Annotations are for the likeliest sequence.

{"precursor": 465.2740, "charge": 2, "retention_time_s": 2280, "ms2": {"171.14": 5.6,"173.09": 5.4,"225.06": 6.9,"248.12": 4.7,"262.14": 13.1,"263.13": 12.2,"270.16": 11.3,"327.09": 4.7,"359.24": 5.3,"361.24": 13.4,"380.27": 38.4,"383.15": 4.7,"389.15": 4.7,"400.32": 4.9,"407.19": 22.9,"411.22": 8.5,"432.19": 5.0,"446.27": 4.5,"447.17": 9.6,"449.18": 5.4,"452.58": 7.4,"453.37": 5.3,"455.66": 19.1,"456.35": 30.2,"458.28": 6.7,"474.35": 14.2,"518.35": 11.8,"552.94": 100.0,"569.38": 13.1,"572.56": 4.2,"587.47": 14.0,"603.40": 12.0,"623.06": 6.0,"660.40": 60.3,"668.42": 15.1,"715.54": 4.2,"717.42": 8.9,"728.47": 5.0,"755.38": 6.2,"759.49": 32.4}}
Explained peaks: 262.14 is y2 +SR | 361.24 is y3 +V | 474.35 is y4 +I | 603.40 is y5 +E | 660.40 is y6 +G | 759.49 is y7 +V | 380.27 is y7^2+ | 171.14 is b2 +GL | 270.16 is b3 +V | 327.09 is b4 +G | 569.38 is b6 +EI | 668.42 is b7 +V | 755.38 is b8 +S
Candidate: GLVGEIVSR
Posterior probability: 99%
Modifications: none
Chemical formula: C40H72N12O13
Precursor error: -0.8 ppm
Cleavages seen: 7 of 8
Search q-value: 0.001
Measured neutral mass: 928.533 Da

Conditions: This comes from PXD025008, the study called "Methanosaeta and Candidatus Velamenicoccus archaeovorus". Experimental condition: run type: fraction series; organism: Methanosaeta and Candidatus Velamenicoccus archaeovorus (enrichment culture); material: cells; medium: methanogenic medium with limonene as carbon source; fraction: gel slice 10. The proteins were cleaved with trypsin. Fragmentation was carried out by CID, with LTQ Orbitrap Velos as the instrument. MS2 resolution: low (0.5 m/z tolerance).